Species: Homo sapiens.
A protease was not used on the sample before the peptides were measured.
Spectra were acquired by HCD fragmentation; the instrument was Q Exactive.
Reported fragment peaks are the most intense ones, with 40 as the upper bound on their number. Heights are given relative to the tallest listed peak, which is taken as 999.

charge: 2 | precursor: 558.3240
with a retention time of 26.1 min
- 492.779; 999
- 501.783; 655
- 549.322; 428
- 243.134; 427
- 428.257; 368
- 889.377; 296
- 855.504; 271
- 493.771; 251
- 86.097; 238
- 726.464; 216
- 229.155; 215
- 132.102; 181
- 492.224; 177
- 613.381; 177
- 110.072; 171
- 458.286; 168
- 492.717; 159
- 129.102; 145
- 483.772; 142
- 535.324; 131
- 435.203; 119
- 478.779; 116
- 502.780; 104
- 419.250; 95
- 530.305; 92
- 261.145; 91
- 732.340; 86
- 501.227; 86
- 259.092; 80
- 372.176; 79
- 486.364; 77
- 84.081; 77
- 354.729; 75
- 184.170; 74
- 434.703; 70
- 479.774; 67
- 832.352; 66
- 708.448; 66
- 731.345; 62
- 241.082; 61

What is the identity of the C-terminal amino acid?
L/I = leucine or isoleucine.

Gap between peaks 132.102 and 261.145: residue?
A gap of 129.043 fits glutamate (E), residue mass 129.043.

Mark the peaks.
132.102 = y1; 261.145 = y2; 458.286 = y7++; 613.381 = b5; 726.464 = b6; 855.504 = b7; 428.257 = b7++; 492.779 = b8++; 243.134 = y2-H2O; 372.176 = y3-H2O; 708.448 = b6-H2O; 354.729 = b6-H2O++; 419.250 = b7-H2O++; 483.772 = b8-H2O++; 549.322 = precursor-H2O++; 241.082 = internal-EE-H2O; 259.092 = internal-EE; 84.081 = immonium K-NH3; 86.097 = immonium L/I

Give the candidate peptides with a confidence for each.
1. AERKKIEEL (confidence 0.95)

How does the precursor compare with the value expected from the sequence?
Taking 558.3246 as the calculated m/z, the error equals -1.1 ppm.

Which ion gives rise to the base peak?
m/z 492.779 is labelled b8++, which refers to the first 8 residues (AERKKIEE), charge 2+.

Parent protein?
Pre-mRNA-splicing factor CWC25 homolog (CWC25, Q9NXE8), residues 32 to 40.

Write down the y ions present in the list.
y1, y2 and y7.